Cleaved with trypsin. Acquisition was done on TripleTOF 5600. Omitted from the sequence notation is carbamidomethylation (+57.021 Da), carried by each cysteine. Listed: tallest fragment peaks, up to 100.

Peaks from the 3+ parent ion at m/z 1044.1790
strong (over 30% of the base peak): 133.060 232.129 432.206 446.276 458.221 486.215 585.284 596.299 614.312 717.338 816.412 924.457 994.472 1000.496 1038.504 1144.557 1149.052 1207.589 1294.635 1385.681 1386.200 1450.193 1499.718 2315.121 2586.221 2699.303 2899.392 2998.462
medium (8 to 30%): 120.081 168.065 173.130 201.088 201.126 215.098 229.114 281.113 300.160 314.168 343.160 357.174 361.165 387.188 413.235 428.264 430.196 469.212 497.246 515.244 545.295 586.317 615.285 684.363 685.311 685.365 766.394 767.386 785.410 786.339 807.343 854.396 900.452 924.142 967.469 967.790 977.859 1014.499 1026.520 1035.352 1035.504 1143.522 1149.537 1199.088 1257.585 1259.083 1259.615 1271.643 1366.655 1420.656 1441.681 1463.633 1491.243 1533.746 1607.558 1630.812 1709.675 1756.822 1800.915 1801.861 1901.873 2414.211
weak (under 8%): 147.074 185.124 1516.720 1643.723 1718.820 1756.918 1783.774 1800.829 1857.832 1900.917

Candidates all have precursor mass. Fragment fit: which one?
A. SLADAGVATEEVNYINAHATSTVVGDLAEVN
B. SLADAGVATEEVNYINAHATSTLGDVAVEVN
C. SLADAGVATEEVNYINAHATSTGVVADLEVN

Candidate A, SLADAGVATEEVNYINAHATSTVVGDLAEVN. In terms of matched b and y ions, the counts are 28 for A, 20 for B and 21 for C.

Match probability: 99%
Labelled peaks: 1450.193 is b29^2+; 2998.462 is b30; 2586.221 is b26; 232.129 is y2; 717.338 is y7; 2699.303 is b27; 614.312 is b7; 2315.121 is b23; 1207.589 is b24^2+; 816.412 is y8; 596.299 is b7-H2O; 1385.681 is b28^2+; 432.206 is y4; 133.060 is y1; 458.221 is b5; 1499.718 is b30^2+; 2899.392 is b29; 994.472 is y19^2+; 1038.504 is prec-NH3^3+; 1149.052 is b23-H2O^2+; 361.165 is y3; 387.188 is b4; 1149.537 is b23-NH3^2+; 1199.088 is b24-NH3^2+; 343.160 is y3-H2O; 515.244 is b6; 1014.499 is b20^2+; 1035.504 is y20-NH3^2+; 357.174 is internal GDLA; 545.295 is y5; 1533.746 is b15; 1257.585 is b13; 1441.681 is b29-NH3^2+; 314.168 is internal LAE; 201.088 is internal AE; 586.317 is a7; 2414.211 is b24; 413.235 is internal LAEV; 1420.656 is b14; 201.126 is b2; 173.130 is a2; 1491.243 is b30-NH3^2+; 1718.820 is b17; 1516.720 is b15-NH3